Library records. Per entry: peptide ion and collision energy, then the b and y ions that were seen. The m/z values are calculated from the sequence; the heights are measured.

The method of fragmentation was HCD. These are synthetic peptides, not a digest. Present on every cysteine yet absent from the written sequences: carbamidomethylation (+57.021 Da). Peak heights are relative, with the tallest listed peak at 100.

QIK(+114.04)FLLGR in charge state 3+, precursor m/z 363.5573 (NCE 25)
173.116, 6 = y3++
175.119, 7 = y1
229.658, 3 = y4++
232.140, 41 = y2
242.150, 4 = b2
345.224, 100 = y3
424.261, 4 = y6++
458.309, 30 = y4
480.803, 1 = y7++
484.288, 2 = b3
605.377, 13 = y5
631.356, 1 = b4

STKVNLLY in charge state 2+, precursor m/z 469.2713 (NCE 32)
182.081, 87 = y1
189.087, 6 = b2
265.650, 2 = b5++
295.165, 12 = y2
317.182, 4 = b3
322.192, 2 = b6++
416.250, 11 = b4
530.293, 45 = b5
643.377, 100 = b6
749.456, 4 = y6
756.461, 11 = b7

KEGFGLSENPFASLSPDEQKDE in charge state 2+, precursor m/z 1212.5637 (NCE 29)
258.145, 9 = b2
263.087, 2 = y2
315.166, 7 = b3
391.182, 67 = y3
462.235, 16 = b4
519.241, 32 = y4
632.340, 29 = b6
648.284, 23 = y5
719.372, 12 = b7
763.310, 8 = y6
831.412, 6 = b16++
848.415, 19 = b8
860.363, 100 = y7
947.395, 55 = y8
962.458, 42 = b9
1059.510, 4 = b10
1060.479, 14 = y9
1147.511, 23 = y10
1148.516, 38 = y21++
1206.579, 8 = b11
1218.548, 10 = y11
1277.616, 11 = b12
1365.617, 9 = y12
1462.670, 5 = y13
1477.732, 3 = b14

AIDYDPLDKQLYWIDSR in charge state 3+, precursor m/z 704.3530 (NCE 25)
185.128, 26 = b2
262.151, 20 = y2
300.155, 18 = b3
338.674, 4 = y5++
377.178, 8 = y3
420.206, 5 = y6++
463.219, 2 = b4
490.262, 17 = y4
578.246, 8 = b5
580.285, 7 = b10++
604.825, 2 = y9++
636.827, 4 = b11++
662.338, 2 = y10++
676.341, 37 = y5
718.359, 3 = b12++
718.880, 2 = y11++
767.407, 61 = y12++
811.398, 2 = b13++
824.920, 18 = y13++
839.405, 28 = y6
867.940, 3 = b14++
903.409, 1 = b8
906.452, 20 = y14++
952.489, 6 = y7
963.965, 100 = y15++
1020.507, 1 = y16++
1031.504, 2 = b9
1080.547, 3 = y8
1159.563, 9 = b10
1208.642, 2 = y9
1272.647, 9 = b11
1323.669, 1 = y10
1435.710, 3 = b12

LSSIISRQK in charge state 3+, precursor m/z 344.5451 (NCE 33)
138.089, 2 = y2++
147.113, 30 = y1
201.123, 15 = b2
275.171, 5 = y2
288.155, 4 = b3
316.198, 8 = y5++
372.740, 6 = y6++
416.256, 3 = y7++
431.272, 5 = y3
443.261, 3 = b8++
518.305, 73 = y4
631.389, 100 = y5
744.473, 19 = y6
831.505, 2 = y7

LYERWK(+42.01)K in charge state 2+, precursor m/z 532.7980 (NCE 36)
147.113, 27 = y1
277.155, 12 = b2
317.218, 23 = y2
330.203, 3 = y4++
394.724, 3 = y5++
476.256, 50 = y6++
503.298, 6 = y3
562.298, 19 = b4
659.399, 23 = y4
748.378, 11 = b5
788.441, 92 = y5
918.483, 17 = b6
951.505, 100 = y6

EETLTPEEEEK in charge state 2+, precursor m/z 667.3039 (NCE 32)
147.113, 9 = y1
259.092, 17 = b2
276.155, 7 = y2
360.140, 11 = b3
380.672, 6 = y6++
405.198, 4 = y3
431.195, 4 = y7++
473.224, 2 = b4
534.241, 11 = y4
574.272, 2 = b5
663.283, 4 = y5
760.336, 100 = y6
861.384, 44 = y7
974.468, 13 = y8
1075.515, 15 = y9

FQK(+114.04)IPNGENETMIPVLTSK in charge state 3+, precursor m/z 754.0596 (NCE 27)
147.113, 8 = y1
234.145, 7 = y2
276.134, 20 = b2
322.703, 5 = y6++
335.193, 11 = y3
448.277, 10 = y4
518.272, 19 = b3
631.356, 38 = b4
636.304, 4 = b10++
644.398, 100 = y6
686.828, 5 = b11++
752.348, 4 = b12++
757.482, 27 = y7
815.411, 39 = y15++
842.452, 3 = b6
871.953, 5 = y16++
888.522, 31 = y8
899.473, 5 = b7
989.570, 38 = y9
993.022, 6 = y17++
1028.516, 6 = b8
1118.613, 9 = y10
1232.656, 8 = y11
1629.815, 4 = y15

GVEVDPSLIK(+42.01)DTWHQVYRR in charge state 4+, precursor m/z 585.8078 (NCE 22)
157.097, 37 = b2
286.140, 14 = b3
385.208, 4 = b4
477.581, 2 = y10+++
500.235, 1 = b5
515.276, 6 = y11+++
552.970, 1 = y12+++
573.302, 3 = y8++
581.981, 4 = y13+++
614.332, 100 = y14+++
630.815, 5 = y9++
652.674, 56 = y15+++
685.697, 29 = y16+++
715.868, 17 = y10++
722.704, 87 = b18+++
728.711, 38 = y17+++
772.410, 23 = y11++
828.952, 11 = y12++
872.468, 8 = y13++
920.995, 35 = y14++
978.508, 28 = y15++

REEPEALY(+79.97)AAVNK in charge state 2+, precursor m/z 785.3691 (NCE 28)
147.113, 22 = y1
261.156, 97 = y2
286.151, 11 = b2
360.224, 23 = y3
415.194, 45 = b3
431.261, 15 = y4
502.298, 12 = y5
534.724, 50 = b8++
570.242, 39 = b9++
605.761, 19 = b10++
641.289, 16 = b5
655.295, 2 = b11++
712.326, 14 = b6
825.410, 31 = b7
858.412, 4 = y7
929.449, 9 = y8
1068.440, 23 = b8
1139.477, 24 = b9
1155.545, 30 = y10
1210.514, 69 = b10
1284.587, 2 = y11
1309.582, 100 = b11
1423.625, 27 = b12

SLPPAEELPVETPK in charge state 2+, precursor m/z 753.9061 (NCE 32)
147.113, 2 = y1
201.123, 3 = b2
244.166, 15 = y2
345.213, 4 = y3
605.322, 13 = y11++
653.848, 100 = y12++
670.377, 8 = y6
783.461, 3 = y7
912.504, 2 = y8
1041.546, 3 = y9
1112.583, 4 = y10
1209.636, 10 = y11
1306.689, 2 = y12